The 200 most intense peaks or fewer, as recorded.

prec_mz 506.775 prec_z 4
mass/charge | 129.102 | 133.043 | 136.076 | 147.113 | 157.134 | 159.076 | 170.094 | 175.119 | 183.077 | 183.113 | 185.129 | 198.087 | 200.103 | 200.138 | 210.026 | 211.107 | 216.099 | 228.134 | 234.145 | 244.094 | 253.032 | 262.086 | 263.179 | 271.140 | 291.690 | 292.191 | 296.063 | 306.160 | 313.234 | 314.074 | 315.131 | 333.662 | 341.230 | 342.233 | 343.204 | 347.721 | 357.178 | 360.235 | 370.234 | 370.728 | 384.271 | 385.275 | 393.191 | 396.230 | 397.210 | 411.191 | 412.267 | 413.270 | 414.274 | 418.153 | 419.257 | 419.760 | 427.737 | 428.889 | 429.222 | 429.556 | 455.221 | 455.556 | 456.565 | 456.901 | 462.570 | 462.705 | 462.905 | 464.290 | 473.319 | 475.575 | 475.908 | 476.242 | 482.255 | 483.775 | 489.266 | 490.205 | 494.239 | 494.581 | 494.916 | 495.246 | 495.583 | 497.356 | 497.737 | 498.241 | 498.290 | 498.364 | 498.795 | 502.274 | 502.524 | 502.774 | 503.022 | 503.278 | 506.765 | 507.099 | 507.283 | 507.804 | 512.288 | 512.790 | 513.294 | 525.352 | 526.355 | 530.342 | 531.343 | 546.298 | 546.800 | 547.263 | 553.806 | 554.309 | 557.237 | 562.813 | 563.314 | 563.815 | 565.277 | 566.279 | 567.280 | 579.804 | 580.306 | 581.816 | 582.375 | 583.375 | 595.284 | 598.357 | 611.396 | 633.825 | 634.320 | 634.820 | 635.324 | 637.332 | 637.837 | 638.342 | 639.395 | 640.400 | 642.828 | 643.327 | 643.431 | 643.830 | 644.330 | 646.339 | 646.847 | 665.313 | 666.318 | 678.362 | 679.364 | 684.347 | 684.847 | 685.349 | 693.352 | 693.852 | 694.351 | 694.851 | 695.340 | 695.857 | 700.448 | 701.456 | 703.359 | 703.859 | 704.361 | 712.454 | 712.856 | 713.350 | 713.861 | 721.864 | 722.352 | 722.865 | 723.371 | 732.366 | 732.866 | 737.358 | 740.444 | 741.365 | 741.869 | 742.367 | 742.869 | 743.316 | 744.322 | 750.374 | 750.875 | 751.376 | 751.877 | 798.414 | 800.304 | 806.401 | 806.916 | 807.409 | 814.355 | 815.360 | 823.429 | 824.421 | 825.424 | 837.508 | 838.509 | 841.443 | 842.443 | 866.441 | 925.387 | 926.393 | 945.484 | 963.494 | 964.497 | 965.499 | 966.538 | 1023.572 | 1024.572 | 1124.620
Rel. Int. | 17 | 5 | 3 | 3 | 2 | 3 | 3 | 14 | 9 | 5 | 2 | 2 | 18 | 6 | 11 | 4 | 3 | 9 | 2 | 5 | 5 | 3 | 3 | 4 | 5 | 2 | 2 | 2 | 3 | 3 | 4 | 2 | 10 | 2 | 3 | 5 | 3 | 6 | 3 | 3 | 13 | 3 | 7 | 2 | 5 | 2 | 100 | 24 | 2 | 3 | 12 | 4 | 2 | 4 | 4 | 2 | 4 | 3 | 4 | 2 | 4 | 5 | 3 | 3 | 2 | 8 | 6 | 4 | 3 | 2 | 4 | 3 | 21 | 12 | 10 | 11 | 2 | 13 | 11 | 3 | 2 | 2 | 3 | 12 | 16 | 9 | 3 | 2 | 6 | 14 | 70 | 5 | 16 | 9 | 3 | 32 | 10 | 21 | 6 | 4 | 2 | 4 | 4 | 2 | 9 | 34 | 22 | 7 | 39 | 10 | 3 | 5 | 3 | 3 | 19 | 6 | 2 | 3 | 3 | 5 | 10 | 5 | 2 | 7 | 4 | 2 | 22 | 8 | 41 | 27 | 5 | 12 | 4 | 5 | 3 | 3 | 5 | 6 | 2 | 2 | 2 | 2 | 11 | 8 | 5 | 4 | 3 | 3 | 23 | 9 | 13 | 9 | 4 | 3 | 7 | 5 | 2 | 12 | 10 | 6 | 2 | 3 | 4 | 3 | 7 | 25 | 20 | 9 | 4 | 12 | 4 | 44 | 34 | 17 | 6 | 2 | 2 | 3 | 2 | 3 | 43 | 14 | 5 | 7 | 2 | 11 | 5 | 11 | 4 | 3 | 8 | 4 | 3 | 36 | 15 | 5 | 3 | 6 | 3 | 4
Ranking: {"RALALGGTC[Carbamidomethyl]TGEHGIGLGKR": 0.99}
Mods: carbamidomethylation on C9; Calculated mass: 2023.0745 Da; Explained intensity: 55%; Cleavages seen: 16 of 19; Neutral mass: 2023.071 Da
Labelled peaks:
  133.043 imm(C(cam))
  157.134 internal AL-CO
  159.076 internal GT
  175.119 y1
  185.129 internal AL
  198.087 internal GGT-H2O
  216.099 internal GGT
  262.086 internal TC[Carbamidomethyl]
  263.179 b5++
  291.690 b6++
  292.191 b6++ isotope
  313.234 a3
  341.230 b3
  342.233 b3 isotope
  360.235 y3
  370.728 b8++
  384.271 a4
  385.275 a4 isotope
  412.267 b4
  413.270 b4 isotope
  414.274 b4 2nd isotope
  419.257 y8++
  419.760 y8++ isotope
  428.889 y12+++
  429.222 y12+++ isotope
  429.556 y12+++ 2nd isotope
  462.570 y13+++
  462.905 y13+++ isotope
  473.319 y4
  483.775 y9++
  497.356 a5
  502.274 parent-H2O++++
  502.524 parent-NH3++++
  502.774 parent-NH3++++ isotope
  503.022 parent-NH3++++ 2nd isotope
  512.288 y10++
  512.790 y10++ isotope
  513.294 y10++ 2nd isotope
  525.352 b5
  526.355 b5 isotope
  530.342 y5
  531.343 y5 isotope
  553.806 y11-H2O++
  554.309 y11-H2O++ isotope
  562.813 y11++
  563.314 y11++ isotope
  563.815 y11++ 2nd isotope
  582.375 b6
  583.375 b6 isotope
  611.396 a7
  633.825 y12-H2O++
  634.320 y12-NH3++
  634.820 y12-NH3++ isotope
  635.324 y12-NH3++ 2nd isotope
  639.395 b7
  640.400 b7 isotope
  642.828 y12++
  643.327 y12++ isotope
  643.431 y6
  643.830 y12++ 2nd isotope
  644.330 y12++ 3rd isotope
  684.347 y13-H2O++
  684.847 y13-H2O++ isotope
  685.349 y13-H2O++ 2nd isotope
  693.352 y13++
  693.852 y13++ isotope
  694.351 y13++ 2nd isotope
  694.851 y13++ 3rd isotope
  700.448 y7
  701.456 y7 isotope
  712.856 y14-H2O++
  721.864 y14++
  740.444 b8
  741.365 y15-H2O++
  741.869 y15-H2O++ isotope
  742.367 y15-H2O++ 2nd isotope
  742.869 y15-H2O++ 3rd isotope
  750.374 y15++
  750.875 y15++ isotope
  751.376 y15++ 2nd isotope
  751.877 y15++ 3rd isotope
  806.916 y16++
  824.421 b17-NH3++
  837.508 y8
  838.509 y8 isotope
  1023.572 y10
  1024.572 y10 isotope
  1124.620 y11
Probably co-isolated: LNEAKPSTIATSMR [z=3] - b2 228.134, y2 306.160, b3 357.178, y3 393.191, y4 494.239, y5 565.277, y6 678.362, b8 841.443, y8 866.441, y9 963.494

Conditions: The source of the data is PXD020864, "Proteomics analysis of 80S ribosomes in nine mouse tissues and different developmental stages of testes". Sample origin: Mus musculus. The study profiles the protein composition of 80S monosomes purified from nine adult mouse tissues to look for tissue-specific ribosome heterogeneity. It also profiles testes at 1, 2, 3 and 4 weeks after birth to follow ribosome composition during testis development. Experimental condition: material: kidney; time: adult; extract: 80S ribosome (monosome) proteins. Digestion: trypsin. The spectra come from Orbitrap Fusion Lumos, and fragmentation was by HCD.